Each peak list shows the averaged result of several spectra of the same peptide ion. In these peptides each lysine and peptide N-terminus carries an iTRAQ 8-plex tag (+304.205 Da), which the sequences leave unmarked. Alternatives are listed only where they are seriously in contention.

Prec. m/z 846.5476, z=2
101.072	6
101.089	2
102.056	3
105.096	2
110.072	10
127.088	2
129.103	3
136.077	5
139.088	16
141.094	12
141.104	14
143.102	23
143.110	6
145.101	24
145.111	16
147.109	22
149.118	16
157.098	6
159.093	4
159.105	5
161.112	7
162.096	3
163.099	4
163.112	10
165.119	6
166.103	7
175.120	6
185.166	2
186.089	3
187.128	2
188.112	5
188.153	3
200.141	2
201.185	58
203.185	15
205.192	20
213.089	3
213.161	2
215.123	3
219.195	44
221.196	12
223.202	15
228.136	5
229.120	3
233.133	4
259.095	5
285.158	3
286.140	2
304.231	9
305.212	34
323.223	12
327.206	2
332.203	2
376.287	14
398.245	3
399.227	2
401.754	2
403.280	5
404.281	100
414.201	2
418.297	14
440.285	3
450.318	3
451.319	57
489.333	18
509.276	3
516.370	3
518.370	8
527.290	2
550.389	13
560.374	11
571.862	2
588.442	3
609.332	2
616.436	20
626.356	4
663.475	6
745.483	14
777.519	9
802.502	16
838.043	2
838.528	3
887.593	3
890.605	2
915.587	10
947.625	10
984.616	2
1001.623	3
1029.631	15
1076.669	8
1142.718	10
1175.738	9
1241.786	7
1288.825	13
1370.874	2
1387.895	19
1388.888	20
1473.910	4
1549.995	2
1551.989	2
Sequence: VIVEGINLVK (secure, 99%)
Elemental formula: C64[13C]14H138N18[15N]2O20
Explained intensity: 40%
Cleavages seen: 9 of 9
Peak labels:
102.06 → E immonium
285.16 → internal GIN
286.14 → internal VEG
305.21 → tag ion
327.21 → internal NLV
376.29 → a1
398.25 → internal GINL
399.23 → internal IVEG
404.28 → b1
414.20 → internal EGIN
440.29 → internal INLV
451.32 → y1
550.39 → y2
588.44 → a3
616.44 → b3
663.48 → y3
745.48 → b4
777.52 → y4
802.50 → b5
838.04 → precursor-NH3^2
887.59 → a6
890.61 → y5
915.59 → b6
947.63 → y6
1001.62 → a7
1029.63 → b7
1076.67 → y7
1142.72 → b8
1175.74 → y8
1241.79 → b9
1288.83 → y9

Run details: The sample comes from Escherichia coli. Tandem mass spectra were obtained by HCD.